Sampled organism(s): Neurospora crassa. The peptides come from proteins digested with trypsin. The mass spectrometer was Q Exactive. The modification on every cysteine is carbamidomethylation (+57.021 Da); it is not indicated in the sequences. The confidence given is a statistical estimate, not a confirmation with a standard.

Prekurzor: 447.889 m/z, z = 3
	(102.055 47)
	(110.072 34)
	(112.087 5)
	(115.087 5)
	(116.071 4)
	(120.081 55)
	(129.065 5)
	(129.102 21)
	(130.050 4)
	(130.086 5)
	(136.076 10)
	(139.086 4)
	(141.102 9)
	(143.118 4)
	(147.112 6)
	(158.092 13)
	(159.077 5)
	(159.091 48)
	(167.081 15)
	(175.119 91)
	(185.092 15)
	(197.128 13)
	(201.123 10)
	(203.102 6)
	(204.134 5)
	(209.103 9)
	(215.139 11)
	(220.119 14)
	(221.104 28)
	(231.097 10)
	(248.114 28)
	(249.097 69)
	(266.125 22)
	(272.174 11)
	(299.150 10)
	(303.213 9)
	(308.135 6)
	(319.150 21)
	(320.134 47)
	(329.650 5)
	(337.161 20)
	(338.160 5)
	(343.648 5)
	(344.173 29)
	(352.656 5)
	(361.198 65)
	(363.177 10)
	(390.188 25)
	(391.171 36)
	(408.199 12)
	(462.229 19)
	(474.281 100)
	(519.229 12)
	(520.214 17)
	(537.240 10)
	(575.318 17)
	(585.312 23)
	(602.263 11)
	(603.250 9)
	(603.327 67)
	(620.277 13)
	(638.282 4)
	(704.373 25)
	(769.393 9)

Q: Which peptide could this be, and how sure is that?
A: QHAAETTELWR [99%]

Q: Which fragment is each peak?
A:
102.06,Imm-E
110.07,Imm-H
112.09,Imm-R-NH3
158.09,y1-NH3
159.09,Imm-W
175.12,y1
185.09,internal TT-H2O
203.10,internal TT
209.10,internal HA
231.10,internal ET
248.11,b2-H2O
249.10,b2-NH3
266.13,b2
319.15,b3-H2O
320.13,b3-NH3
337.16,b3
344.17,y2-NH3
361.20,y2
390.19,b4-H2O
391.17,b4-NH3
408.20,b4
474.28,y3
519.23,b5-H2O
520.21,b5-NH3
537.24,b5
585.31,y4-H2O
603.33,y4
620.28,b6-H2O
638.28,b6
704.37,y5

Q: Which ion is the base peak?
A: At m/z 474.281 the ion is y3, which denotes the last 3 residues (LWR), charge 1+.

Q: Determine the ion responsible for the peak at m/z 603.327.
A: The ion observed at m/z 603.327 is y4. It represents the last 4 residues (ELWR), charge 1+.